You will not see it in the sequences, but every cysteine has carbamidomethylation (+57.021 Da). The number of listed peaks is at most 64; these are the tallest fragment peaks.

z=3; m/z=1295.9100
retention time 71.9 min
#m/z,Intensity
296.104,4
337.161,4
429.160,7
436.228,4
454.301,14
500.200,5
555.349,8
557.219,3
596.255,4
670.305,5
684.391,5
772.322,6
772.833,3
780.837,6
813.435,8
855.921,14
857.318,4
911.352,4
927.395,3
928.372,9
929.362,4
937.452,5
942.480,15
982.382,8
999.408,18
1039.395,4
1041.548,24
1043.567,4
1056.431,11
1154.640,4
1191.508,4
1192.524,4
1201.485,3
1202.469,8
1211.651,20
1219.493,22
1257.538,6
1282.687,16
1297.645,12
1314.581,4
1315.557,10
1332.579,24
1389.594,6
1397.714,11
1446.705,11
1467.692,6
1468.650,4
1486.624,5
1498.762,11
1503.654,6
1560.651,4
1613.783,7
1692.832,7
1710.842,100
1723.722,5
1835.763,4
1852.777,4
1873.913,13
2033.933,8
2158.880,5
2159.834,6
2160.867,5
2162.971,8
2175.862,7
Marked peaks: 337.161 b3, 429.160 int. PDTD, 436.228 b4, 454.301 y4, 500.200 int. PDTDA, 555.349 y5, 557.219 int. PDTDAG, 596.255 b5, 684.391 y6, 772.322 b15-NH3^2, 780.837 b15^2, 813.435 y7, 855.921 y16^2, 911.352 b8-NH3, 928.372 b8, 937.452 y17^2, 942.480 y8, 982.382 b9-NH3, 999.408 b9, 1039.395 b10-NH3, 1041.548 y9, 1056.431 b10, 1154.640 y10, 1191.508 a11, 1201.485 b11-H2O, 1202.469 b11-NH3, 1211.651 y11, 1219.493 b11, 1282.687 y12, 1314.581 b12-H2O, 1315.557 b12-NH3, 1332.579 b12, 1389.594 b13, 1397.714 y13, 1486.624 b14-NH3, 1498.762 y14, 1503.654 b14, 1560.651 b15, 1613.783 y15, 1692.832 y16-H2O, 1710.842 y16, 1723.722 b16, 1835.763 b17-NH3, 1852.777 b17, 1873.913 y17, 2033.933 y18, 2162.971 y19, 2175.862 b19
First choice: QAHVCTCAAGYLGNGYECYPDTDAGIVEEETPIPK, 0.99
Precursor error: +2.9 ppm; Explained intensity: 85%; Bonds covered: 27 of 34; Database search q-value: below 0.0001; Order not shown by the fragments: Q1-H3, T6-A8, P32-K35

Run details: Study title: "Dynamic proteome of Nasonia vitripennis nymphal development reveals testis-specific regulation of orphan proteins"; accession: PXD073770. The sample derives from Nasonia vitripennis. The proteins underwent trypsin digestion. Recorded on Q Exactive HF.